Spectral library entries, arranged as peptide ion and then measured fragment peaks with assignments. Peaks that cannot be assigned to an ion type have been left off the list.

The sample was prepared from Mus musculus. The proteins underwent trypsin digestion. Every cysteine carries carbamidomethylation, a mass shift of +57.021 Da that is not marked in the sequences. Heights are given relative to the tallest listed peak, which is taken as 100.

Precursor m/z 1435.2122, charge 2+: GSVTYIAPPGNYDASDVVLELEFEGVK
[
129.102 = 2% (y_1-H2O)
130.086 = 2% (y_1-NH3)
136.076 = 4% (immonium Y)
141.102 = 4% (int. AP-CO)
147.113 = 3% (y_1)
169.097 = 3% (int. AP)
226.118 = 4% (b_3-H2O)
237.123 = 4% (int. TY-CO)
243.133 = 2% (int. LE)
249.160 = 3% (int. YI-CO)
252.134 = 2% (int. PPG)
265.118 = 8% (int. TY)
277.155 = 2% (int. YI)
303.203 = 8% (y_3)
327.166 = 9% (b_4-H2O)
334.139 = 2% (int. FEG)
345.176 = 6% (b_4)
378.203 = 5% (int. TYI)
432.246 = 6% (y_4)
480.248 = 3% (a_5)
490.229 = 15% (b_5-H2O)
508.240 = 6% (b_5)
579.311 = 8% (y_5)
603.315 = 7% (b_6-H2O)
621.324 = 4% (b_6)
644.267 = 7% (int. PPGNYD)
664.371 = 3% (a_7)
674.350 = 7% (b_7-H2O)
692.361 = 4% (b_7)
708.357 = 5% (y_6)
821.441 = 6% (y_7)
950.482 = 5% (y_8)
1041.007 = 4% (y_19^2)
1063.567 = 7% (y_9)
1081.025 = 3% (y_20-NH3^2)
1089.535 = 68% (y_20^2)
1090.033 = 100% (y_20^2 M+1)
1125.051 = 3% (y_21^2)
1125.546 = 4% (y_21^2 M+1)
1162.638 = 5% (y_10)
1261.705 = 5% (y_11)
1463.770 = 3% (y_13)
1534.795 = 5% (y_14)
1649.827 = 3% (y_15)
1983.969 = 2% (y_18)
1984.963 = 3% (y_18 M+1)
2081.013 = 3% (y_19)
2082.007 = 4% (y_19 M+1)
2178.071 = 7% (y_20)
2179.066 = 13% (y_20 M+1)
]
Assignment confidence: confident, 99%

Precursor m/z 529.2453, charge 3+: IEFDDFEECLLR
[
102.055 = 34% (immonium E)
120.081 = 100% (immonium F)
133.043 = 9% (immonium C(cam))
158.092 = 3% (y_1-NH3)
175.119 = 33% (y_1)
215.139 = 17% (a_2)
231.061 = 2% (int. DD)
235.107 = 5% (int. FD-CO)
241.081 = 4% (int. EE-H2O)
243.134 = 25% (b_2)
246.126 = 4% (int. CL-CO)
249.123 = 5% (int. EF-CO)
259.090 = 2% (int. EE)
263.102 = 9% (int. FD)
271.176 = 6% (y_2-NH3)
272.070 = 4% (int. EC-H2O)
274.122 = 3% (int. CL)
277.118 = 6% (int. EF)
281.163 = 4% (y_4^2)
288.203 = 27% (y_2)
290.079 = 4% (int. EC)
374.133 = 5% (int. EFD-H2O)
378.129 = 24% (int. FDD)
385.153 = 3% (int. ECL-H2O)
387.208 = 2% (int. CLL)
390.203 = 4% (b_3)
392.144 = 4% (int. EFD)
401.286 = 24% (y_3)
403.166 = 2% (int. ECL)
505.229 = 5% (b_4)
507.171 = 8% (int. EFDD)
525.198 = 2% (int. FDDF)
544.295 = 4% (y_4-NH3)
561.317 = 44% (y_4)
592.262 = 2% (a_5)
602.247 = 1% (b_5-H2O)
620.254 = 13% (b_5)
672.348 = 9% (y_5-H2O)
690.359 = 44% (y_5)
767.325 = 2% (b_6)
801.394 = 10% (y_6-H2O)
819.406 = 13% (y_6)
1196.515 = 2% (y_9)
]
Assignment confidence: confident, 99%

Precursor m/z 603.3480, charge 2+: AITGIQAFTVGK
[
101.071 = 22% (immonium Q)
120.081 = 25% (immonium F)
129.102 = 19% (y_1-H2O)
130.086 = 5% (y_1-NH3)
147.113 = 10% (y_1)
157.133 = 100% (a_2)
185.128 = 49% (b_2)
186.123 = 7% (y_2-H2O)
204.134 = 27% (y_2)
254.149 = 6% (int. ITG-H2O)
272.160 = 10% (int. ITG)
286.177 = 5% (b_3)
299.172 = 6% (int. GIQ)
303.202 = 12% (y_3)
320.160 = 4% (int. AFT)
325.186 = 11% (b_4-H2O)
343.197 = 12% (b_4)
404.249 = 15% (y_4)
551.322 = 13% (y_5)
622.355 = 28% (y_6)
732.401 = 5% (y_7-H2O)
733.387 = 18% (y_7-NH3)
750.412 = 31% (y_7)
863.503 = 10% (y_8)
920.518 = 25% (y_9)
1021.568 = 37% (y_10)
]
Assignment confidence: confident, 99%